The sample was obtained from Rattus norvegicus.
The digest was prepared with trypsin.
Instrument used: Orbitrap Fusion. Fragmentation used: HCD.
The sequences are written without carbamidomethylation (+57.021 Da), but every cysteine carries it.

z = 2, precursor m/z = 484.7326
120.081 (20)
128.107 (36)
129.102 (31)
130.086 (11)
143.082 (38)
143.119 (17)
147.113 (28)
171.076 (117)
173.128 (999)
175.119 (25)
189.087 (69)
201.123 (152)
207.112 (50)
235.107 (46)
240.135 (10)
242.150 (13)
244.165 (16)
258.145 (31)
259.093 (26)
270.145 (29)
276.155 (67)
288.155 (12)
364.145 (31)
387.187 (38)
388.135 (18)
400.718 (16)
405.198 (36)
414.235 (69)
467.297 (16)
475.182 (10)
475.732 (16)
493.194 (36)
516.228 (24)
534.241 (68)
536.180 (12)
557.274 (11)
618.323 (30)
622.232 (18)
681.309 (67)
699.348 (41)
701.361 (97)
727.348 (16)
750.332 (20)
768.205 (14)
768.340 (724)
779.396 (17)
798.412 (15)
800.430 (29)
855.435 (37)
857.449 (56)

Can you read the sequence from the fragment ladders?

A neutral mass of 967.451 Da follows from the precursor at m/z 484.7326 with charge 2+.

y ions in order from the C-terminus, measured from water plus a proton (19.018):
y1 147.113: +128.095 = K
y2 276.155: +129.042 = E
y3 405.198: +129.043 = E
y4 534.241: +129.043 = E
y5 681.309: +147.068 = F
y6 768.340: +87.031 = S
Interval from the last y ion to the full peptide (MH+): 200.12 = a mass that would fit L/I + S, or T + V

b ions, from the N-terminus, starting at a proton (1.007):
b2 201.123: +200.116 = a mass that would fit L/I + S, or T + V
b3 288.155: +87.032 = S

These steps get as far as <200.116>SFEEEK, leaving the gaps open.

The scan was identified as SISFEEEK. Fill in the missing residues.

- SI: calculated 200.116, observed 200.116
The peptide's calculated mass is 967.450 Da.

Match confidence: firm, 99%
Peaks accounted for:
147.11  y_1
276.16  y_2
405.20  y_3
534.24  y_4
681.31  y_5
768.34  y_6
201.12  b_2
288.16  b_3
129.10  y_1-H2O
130.09  y_1-NH3
258.15  y_2-H2O
387.19  y_3-H2O
516.23  y_4-H2O
750.33  y_6-H2O
270.15  b_3-H2O
173.13  a_2
475.73  precursor-H2O++
207.11  int SF-CO
235.11  int SF
259.09  int EE
388.14  int EEE
493.19  int SFEE
120.08  F immonium